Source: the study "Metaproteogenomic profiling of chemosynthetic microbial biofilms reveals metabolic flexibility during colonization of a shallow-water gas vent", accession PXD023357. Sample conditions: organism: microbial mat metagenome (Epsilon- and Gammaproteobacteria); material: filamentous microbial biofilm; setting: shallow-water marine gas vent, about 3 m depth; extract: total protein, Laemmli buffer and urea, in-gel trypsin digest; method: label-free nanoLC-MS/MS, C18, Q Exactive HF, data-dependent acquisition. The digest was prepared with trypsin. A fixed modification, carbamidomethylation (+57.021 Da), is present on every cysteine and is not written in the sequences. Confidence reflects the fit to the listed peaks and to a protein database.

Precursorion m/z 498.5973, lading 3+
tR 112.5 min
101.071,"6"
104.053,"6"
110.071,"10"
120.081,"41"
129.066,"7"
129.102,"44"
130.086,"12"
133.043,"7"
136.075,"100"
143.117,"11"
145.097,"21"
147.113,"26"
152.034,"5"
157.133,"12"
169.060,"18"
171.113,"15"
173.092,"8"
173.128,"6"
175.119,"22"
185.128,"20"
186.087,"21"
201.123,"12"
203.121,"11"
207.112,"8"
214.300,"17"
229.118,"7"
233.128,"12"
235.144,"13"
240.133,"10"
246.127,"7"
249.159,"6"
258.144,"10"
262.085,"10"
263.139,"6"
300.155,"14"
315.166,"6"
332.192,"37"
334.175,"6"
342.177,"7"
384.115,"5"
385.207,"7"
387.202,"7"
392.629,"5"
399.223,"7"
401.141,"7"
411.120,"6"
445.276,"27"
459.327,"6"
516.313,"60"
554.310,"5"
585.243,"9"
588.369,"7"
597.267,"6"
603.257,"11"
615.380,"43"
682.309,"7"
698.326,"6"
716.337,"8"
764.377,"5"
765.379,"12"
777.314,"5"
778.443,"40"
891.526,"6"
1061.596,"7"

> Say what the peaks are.
147.113  y1
332.192  y3
445.276  y4
516.313  y5
615.380  y6
778.443  y7
891.526  y8
186.087  b2
342.177  b4
603.257  b6
716.337  b7
129.102  y1-H2O
130.086  y1-NH3
258.144  y2-NH3
315.166  y3-NH3
169.060  b2-NH3
585.243  b6-H2O
698.326  b7-H2O
143.117  internal VA-CO
157.133  internal AI-CO
171.113  internal VA
173.128  internal VT-CO
185.128  internal AI
201.123  internal VT
235.144  internal YV-CO
262.085  internal TC
263.139  internal YV
334.175  internal YVA
101.071  imm. Q
133.043  imm. C(cam)
136.075  imm. Y

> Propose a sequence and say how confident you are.
GQGVTCIYVAIGQK, probability 0.99

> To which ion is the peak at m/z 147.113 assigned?
m/z 147.113 corresponds to y1, i.e. the last residue (K), charge 1+.